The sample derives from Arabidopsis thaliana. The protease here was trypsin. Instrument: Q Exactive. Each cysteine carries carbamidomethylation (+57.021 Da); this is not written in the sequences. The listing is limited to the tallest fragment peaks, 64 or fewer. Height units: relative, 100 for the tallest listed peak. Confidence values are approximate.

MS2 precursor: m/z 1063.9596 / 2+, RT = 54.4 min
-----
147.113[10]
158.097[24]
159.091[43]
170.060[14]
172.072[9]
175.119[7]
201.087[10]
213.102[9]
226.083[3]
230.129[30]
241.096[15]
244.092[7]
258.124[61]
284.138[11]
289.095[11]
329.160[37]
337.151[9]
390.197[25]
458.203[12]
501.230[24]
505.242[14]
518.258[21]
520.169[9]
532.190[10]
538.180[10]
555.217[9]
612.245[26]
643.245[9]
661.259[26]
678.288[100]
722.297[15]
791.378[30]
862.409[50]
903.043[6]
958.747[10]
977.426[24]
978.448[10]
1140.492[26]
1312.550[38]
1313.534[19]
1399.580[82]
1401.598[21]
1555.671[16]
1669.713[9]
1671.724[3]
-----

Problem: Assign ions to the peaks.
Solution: [(147.113, "y1"), (390.197, "y3"), (518.258, "y4"), (678.288, "y5"), (791.378, "y6"), (862.409, "y7"), (1140.492, "y9"), (1312.550, "y11"), (1399.580, "y12"), (1555.671, "y14"), (1669.713, "y15"), (258.124, "b2"), (329.160, "b3"), (458.203, "b4"), (501.230, "y4-NH3"), (661.259, "y5-NH3"), (555.217, "b5-NH3"), (612.245, "b6-NH3"), (230.129, "a2"), (172.072, "int(NG)"), (201.087, "int(AE)"), (226.083, "int(EN-H2O)"), (244.092, "int(EN)"), (289.095, "int(CQ)"), (159.091, "Imm-W")]

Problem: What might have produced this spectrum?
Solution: WAAENGVSGDYDALCQNEK
Match probability: 99%
Other contenders: -

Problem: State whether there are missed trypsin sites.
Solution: None were missed.

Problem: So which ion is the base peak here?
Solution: At m/z 678.288 the ion is y5, which denotes the last 5 residues (CQNEK), charge 1+.

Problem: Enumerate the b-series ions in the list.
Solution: b2, b3 and b4.